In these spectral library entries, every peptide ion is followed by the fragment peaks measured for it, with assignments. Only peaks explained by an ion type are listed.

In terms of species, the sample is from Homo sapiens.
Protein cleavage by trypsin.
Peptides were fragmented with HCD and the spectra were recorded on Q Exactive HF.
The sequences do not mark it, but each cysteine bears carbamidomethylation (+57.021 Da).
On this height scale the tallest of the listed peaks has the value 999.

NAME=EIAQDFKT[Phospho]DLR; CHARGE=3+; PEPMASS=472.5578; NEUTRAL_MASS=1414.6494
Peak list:
120.081 | 110 (imm F)
175.119 | 115 (y1+)
200.103 | 194 (AQ internal)
215.139 | 441 (a2+)
225.124 | 128 (b2-H2O+)
243.134 | 53 (b2+)
276.171 | 59 (FK internal)
288.203 | 999 (y2+)
296.160 | 73 (b3-H2O+)
313.187 | 58 (IAQ internal)
315.130 | 158 (AQD internal)
356.673 | 77 (y5++)
381.220 | 128 (y6-H3PO4++)
403.230 | 105 (y3+)
430.207 | 173 (y6++)
438.733 | 190 (y7-H3PO4++)
462.198 | 54 (AQDF internal)
486.268 | 281 (y4-H3PO4+)
487.721 | 218 (y7++)
502.762 | 107 (y8-H3PO4++)
538.281 | 505 (y9-H3PO4++)
542.745 | 52 (y8-H2O++)
543.237 | 233 (y8-NH3++)
551.750 | 54 (y8++)
587.269 | 382 (y9++)
614.361 | 85 (y5-H3PO4+)
761.431 | 45 (y6-H3PO4+)
876.459 | 140 (y7-H3PO4+)
974.436 | 68 (y7+)
Conf.: near certain

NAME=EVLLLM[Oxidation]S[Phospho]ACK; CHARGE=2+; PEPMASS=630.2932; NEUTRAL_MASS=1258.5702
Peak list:
129.103 | 232 (y1-H2O+)
130.087 | 161 (y1-NH3+)
147.113 | 229 (y1+)
199.181 | 229 (LL-CO internal)
201.124 | 999 (a2+)
211.108 | 178 (b2-H2O+)
227.175 | 150 (LL internal)
229.118 | 689 (b2+)
307.144 | 195 (y2+)
324.192 | 299 (b3-H2O+)
342.202 | 331 (b3+)
437.276 | 168 (b4-H2O+)
447.203 | 150 (y4-H3PO4+)
545.180 | 150 (y4+)
581.299 | 139 (precursor-H3PO4++)
594.237 | 339 (y5-H3PO4+)
692.214 | 239 (y5+)
707.322 | 559 (y6-H3PO4+)
805.299 | 639 (y6+)
820.405 | 250 (y7-H3PO4+)
918.382 | 437 (y7+)
933.488 | 265 (y8-H3PO4+)
1031.467 | 163 (y8+)
Conf.: near certain

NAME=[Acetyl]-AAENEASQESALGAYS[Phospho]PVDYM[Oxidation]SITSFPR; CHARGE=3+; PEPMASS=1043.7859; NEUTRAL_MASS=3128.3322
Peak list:
136.076 | 221 (imm Y)
175.119 | 87 (y1+)
185.092 | 464 (b2+)
201.087 | 268 (AE internal)
226.082 | 120 (EN-H2O internal)
244.093 | 431 (EN internal)
272.172 | 923 (y2+)
314.135 | 387 (b3+)
315.130 | 334 (AEN internal)
373.136 | 88 (ENE internal)
419.240 | 428 (y3+)
428.178 | 225 (b4+)
444.173 | 131 (AENE internal)
506.271 | 355 (y4+)
557.221 | 999 (b5+)
607.320 | 579 (y5+)
611.231 | 105 (b6-NH3+)
628.257 | 551 (b6+)
714.845 | 315 (y12++)
715.290 | 223 (b7+)
720.403 | 89 (y6+)
749.356 | 235 (y13-H3PO4++)
749.858 | 290 (y13-H3PO4++ isotope)
807.437 | 404 (y7+)
830.888 | 206 (y14-H3PO4++)
894.917 | 324 (y16-H3PO4++)
951.457 | 116 (y17-H3PO4++)
954.471 | 203 (y8+)
972.390 | 364 (b9+)
1030.495 | 162 (y19-H3PO4++)
1053.538 | 103 (y9-CH4SO+)
1112.451 | 93 (b11-H2O+)
1117.534 | 266 (y9+)
1168.563 | 158 (y10-CH4SO+)
1232.561 | 529 (y10+)
1331.632 | 123 (y11+)
1428.682 | 258 (y12+)
1497.698 | 96 (y13-H3PO4+)
1498.708 | 103 (y13-H3PO4+ isotope)
1595.673 | 113 (y13+)
1660.762 | 190 (y14-H3PO4+)
1788.818 | 106 (y16-H3PO4+)
Conf.: near certain